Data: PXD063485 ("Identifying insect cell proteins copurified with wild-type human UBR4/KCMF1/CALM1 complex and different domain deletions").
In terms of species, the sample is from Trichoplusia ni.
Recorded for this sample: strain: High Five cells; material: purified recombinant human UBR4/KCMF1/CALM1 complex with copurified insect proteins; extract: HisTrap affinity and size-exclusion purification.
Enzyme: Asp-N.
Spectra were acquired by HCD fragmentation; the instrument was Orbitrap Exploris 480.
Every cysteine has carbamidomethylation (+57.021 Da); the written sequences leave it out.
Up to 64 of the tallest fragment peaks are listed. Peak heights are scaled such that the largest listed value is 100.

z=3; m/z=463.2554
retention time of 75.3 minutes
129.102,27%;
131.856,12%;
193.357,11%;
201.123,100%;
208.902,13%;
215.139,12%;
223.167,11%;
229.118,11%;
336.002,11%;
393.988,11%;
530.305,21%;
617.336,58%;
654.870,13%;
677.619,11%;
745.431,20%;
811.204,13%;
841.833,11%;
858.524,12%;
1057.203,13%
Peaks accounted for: 530.305: y6, 617.336: y7, 745.431: y8, 858.524: y9, 229.118: b2, 201.123: a2
Best match: DLATELKSAAAARA (confidence 90%)
Elemental formula: C58H102N18O21 | Calculated monoisotopic mass: 1386.7467 Da | Precursor error: -1.7 ppm | Backbone bonds with an ion: 5 of 13 | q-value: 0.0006 | From protein: Myosin heavy chain, non-muscle isoform X1 (LOC113492215, A0A7E5VAS2) | Protein positions: 1232-1245 | Taxon: Trichoplusia ni | Order not shown by the fragments: D1-L2, A3-E5, A9-A14